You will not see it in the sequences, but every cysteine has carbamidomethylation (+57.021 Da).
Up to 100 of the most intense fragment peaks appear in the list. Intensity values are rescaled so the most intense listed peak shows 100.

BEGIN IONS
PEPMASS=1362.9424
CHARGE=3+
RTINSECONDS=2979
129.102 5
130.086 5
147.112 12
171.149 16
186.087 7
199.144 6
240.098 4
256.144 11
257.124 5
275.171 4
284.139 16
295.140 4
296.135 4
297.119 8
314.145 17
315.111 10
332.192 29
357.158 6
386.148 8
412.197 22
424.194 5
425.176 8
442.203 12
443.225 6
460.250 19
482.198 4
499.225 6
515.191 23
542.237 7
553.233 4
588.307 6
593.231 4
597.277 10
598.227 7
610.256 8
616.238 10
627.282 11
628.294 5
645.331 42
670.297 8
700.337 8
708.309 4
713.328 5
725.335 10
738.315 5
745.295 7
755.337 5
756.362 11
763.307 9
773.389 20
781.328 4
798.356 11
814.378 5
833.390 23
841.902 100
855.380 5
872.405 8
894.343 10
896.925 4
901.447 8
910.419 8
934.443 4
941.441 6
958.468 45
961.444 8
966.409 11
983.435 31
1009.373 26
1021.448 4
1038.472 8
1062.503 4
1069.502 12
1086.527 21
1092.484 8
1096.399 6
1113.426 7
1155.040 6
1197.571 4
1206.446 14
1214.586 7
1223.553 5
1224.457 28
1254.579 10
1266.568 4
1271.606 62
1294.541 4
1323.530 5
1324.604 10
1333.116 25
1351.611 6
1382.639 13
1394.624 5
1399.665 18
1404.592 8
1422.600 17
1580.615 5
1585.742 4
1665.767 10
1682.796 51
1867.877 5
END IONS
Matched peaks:
147.112  y1 +K
275.171  y2 +Q
332.192  y3 +G
460.250  y4 +Q
588.307  y5 +Q
645.331  y6 +G
773.389  y7 +Q
901.447  y8 +Q
958.468  y9 +G
1086.527  y10 +Q
1214.586  y11 +Q
1271.606  y12 +G
1399.665  y13 +Q
700.337  y13²⁺
1585.742  y14 +W
1682.796  y15 +P
841.902  y15²⁺
1867.877  y17 +GQ
934.443  y17²⁺
1062.503  y19²⁺ +QQ
1155.040  y21²⁺ +GQ
1333.116  y24²⁺ +PMQ
199.144  b2 +VV
713.328  b7
814.378  b8 +T
961.444  b9 +F
1092.484  b10 +M
1294.541  b12 +DS
1422.600  b13 +Q
129.102  y1-H2O
130.086  y1-NH3
443.225  y4-NH3
756.362  y7-NH3
941.441  y9-NH3
1069.502  y10-NH3
1254.579  y12-NH3
1382.639  y13-NH3
1665.767  y15-NH3
833.390  y15-NH3²⁺
1324.604  y24-NH3²⁺
1404.592  b13-H2O
171.149  a2
186.087  int QG
256.144  int PW-CO
257.124  int QQ
284.139  int PW
314.145  int QGQ
315.111  int PGC
357.158  int QPM
386.148  int PGCA
412.197  int QPW
442.203  int QGQQ
515.191  int PGCAE
542.237  int PMQGQ
597.277  int PWQGQ
616.238  int PGCAET
670.297  int PMQGQQ
725.335  int PWQGQQ
Candidate: VVPGCAETFMDSQPMQGQQQGQPWQGQQGQQGQQGQK, 99%
PTMs: only the fixed ones
Calculated monoisotopic mass: 4085.8167 Da
Mass error: -2.8 ppm
Matched intensity: 72%
Source protein: 11S globulin (DARMORV10_A01P09420.1, A0A816XM00)
Location: 109-145
Order taken from the database: P3-E7, D11-S12, P14-Q16, G17-Q18, G21-Q22

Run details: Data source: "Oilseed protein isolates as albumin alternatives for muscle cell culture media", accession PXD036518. Recorded for this sample: organism: Brassica napus; material: rapeseed protein isolate; extract: alkaline extraction, acid precipitation, soluble at pH 7.2, ultrafiltration 3 kDa. The sample was digested using trypsin. The instrument in this experiment was Orbitrap Exploris 480; ions were fragmented by HCD.